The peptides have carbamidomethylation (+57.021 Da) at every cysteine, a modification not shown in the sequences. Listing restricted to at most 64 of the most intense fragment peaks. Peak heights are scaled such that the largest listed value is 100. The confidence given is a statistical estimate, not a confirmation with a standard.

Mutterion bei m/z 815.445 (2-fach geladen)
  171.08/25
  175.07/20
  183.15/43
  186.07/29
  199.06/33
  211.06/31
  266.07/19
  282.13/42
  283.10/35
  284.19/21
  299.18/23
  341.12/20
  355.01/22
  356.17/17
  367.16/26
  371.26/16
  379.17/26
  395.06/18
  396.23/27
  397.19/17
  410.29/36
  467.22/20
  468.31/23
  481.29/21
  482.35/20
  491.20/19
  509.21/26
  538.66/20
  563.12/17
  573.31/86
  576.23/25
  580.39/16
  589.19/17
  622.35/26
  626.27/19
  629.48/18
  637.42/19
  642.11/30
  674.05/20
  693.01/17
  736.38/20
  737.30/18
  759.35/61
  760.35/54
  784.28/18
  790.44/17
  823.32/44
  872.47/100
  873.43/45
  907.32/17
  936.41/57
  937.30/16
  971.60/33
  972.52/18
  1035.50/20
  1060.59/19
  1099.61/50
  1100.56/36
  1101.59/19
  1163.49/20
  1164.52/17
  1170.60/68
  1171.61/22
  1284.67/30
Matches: {"ANPLAQVLSVAM[Oxidation]MLR": 0.55, "ANPLAQVLSVAMM[Oxidation]LR": 0.45}
Protein: 3-isopropylmalate dehydrogenase (leuB, Q10WI3)
Residues: 294-308
Organism: Trichodesmium erythraeum
Neutral mass: 1628.875 Da
Labelled peaks, taking the likeliest candidate: 175.07 (y_1), 186.07 (b_2), 266.07 (b_3-NH3), 379.17 (b_4-NH3), 396.23 (b_4), 467.22 (b_5), 637.42 (y_5), 736.38 (y_6), 790.44 (b_8-NH3), 823.32 (y_7), 936.41 (y_8), 937.30 (y_8 13C), 1035.50 (y_9), 1163.49 (y_10), 1164.52 (y_10 13C)

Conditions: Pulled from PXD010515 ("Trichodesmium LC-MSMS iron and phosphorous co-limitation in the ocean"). Species sampled: Trichodesmium erythraeum IMS101. Sample details: strain: IMS101. Digestion protease: trypsin. The peptides were measured on Orbitrap Fusion. Fragment m/z values are accurate only to about 0.5.